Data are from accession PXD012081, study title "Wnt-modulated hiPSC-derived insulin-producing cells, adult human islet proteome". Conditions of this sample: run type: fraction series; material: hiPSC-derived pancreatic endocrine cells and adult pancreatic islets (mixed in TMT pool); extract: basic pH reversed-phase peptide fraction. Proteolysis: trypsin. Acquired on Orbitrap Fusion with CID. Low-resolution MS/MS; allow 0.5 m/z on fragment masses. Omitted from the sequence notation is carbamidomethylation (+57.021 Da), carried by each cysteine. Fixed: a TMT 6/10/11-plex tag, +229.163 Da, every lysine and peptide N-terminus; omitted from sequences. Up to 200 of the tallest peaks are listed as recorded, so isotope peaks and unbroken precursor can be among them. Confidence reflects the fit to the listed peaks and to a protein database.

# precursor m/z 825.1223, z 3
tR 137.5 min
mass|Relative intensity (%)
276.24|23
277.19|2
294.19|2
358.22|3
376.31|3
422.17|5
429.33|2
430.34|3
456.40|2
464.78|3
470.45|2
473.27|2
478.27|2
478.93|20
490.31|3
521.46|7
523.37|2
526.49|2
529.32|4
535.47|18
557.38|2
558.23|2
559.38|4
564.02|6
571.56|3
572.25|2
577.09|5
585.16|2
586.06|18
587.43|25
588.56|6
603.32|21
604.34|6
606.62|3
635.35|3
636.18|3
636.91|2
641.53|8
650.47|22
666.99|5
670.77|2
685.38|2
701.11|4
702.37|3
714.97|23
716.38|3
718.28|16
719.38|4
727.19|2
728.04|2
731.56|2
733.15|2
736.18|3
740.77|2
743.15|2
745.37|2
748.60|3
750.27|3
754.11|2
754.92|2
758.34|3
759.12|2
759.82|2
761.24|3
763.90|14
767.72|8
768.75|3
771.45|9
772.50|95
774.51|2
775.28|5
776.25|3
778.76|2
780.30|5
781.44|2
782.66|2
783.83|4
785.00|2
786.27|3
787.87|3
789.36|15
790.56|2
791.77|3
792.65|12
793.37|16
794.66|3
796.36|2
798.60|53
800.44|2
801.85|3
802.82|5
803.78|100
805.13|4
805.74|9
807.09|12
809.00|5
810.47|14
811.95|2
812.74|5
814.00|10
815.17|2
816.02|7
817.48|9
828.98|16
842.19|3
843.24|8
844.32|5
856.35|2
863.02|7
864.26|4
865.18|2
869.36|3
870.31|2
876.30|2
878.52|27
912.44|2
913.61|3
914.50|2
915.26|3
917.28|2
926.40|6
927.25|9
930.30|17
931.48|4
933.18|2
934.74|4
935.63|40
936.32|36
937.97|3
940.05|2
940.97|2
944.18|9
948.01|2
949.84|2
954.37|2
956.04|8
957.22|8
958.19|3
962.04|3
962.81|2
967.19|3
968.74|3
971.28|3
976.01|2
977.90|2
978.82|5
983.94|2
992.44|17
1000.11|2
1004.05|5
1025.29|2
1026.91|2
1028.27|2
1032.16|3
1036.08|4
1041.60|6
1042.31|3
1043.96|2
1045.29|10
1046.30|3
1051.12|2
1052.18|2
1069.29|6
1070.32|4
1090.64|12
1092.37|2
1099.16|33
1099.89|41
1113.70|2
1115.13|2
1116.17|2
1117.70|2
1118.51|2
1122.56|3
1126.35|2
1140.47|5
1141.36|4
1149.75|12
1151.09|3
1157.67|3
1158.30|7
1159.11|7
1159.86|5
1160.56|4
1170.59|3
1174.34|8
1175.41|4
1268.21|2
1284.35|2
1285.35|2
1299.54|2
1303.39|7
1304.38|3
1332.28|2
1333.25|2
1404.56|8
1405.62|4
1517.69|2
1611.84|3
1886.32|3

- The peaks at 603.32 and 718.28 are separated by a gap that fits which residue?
  With a residue mass of 115.03, aspartate (D) matches the gap of 114.96.

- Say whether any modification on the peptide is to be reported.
  No modification to report.

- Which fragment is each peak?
  y2	276.24
y4	490.31
y5	603.32
y6	718.28
y7	817.48
y8	930.30
y9	1045.29
y17++	944.18
b1	587.43
b5++	478.93
b6++	535.47
b7	1170.59
b7++	586.06
b8++	650.47
b9++	714.97
b10++	772.50
b11++	828.98
b12++	878.52
b13++	936.32
b14++	992.44
b16++	1099.89
b8-H2O++	641.53
b13-H2O++	927.25
b16-H2O++	1090.64
a1	559.38
b10-NH3++ or b10-H2O++	763.90
b1 isotope	588.56
y5 isotope	604.34
y6 isotope	719.38
y8 isotope	931.48
y9 isotope	1046.30

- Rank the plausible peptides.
  KPGTNLTEEDLVDIVDTR 99%

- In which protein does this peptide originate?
  UPF0489 protein C5orf22 (C5orf22, Q49AR2), residues 283 to 300.

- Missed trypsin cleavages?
  The peptide contains none.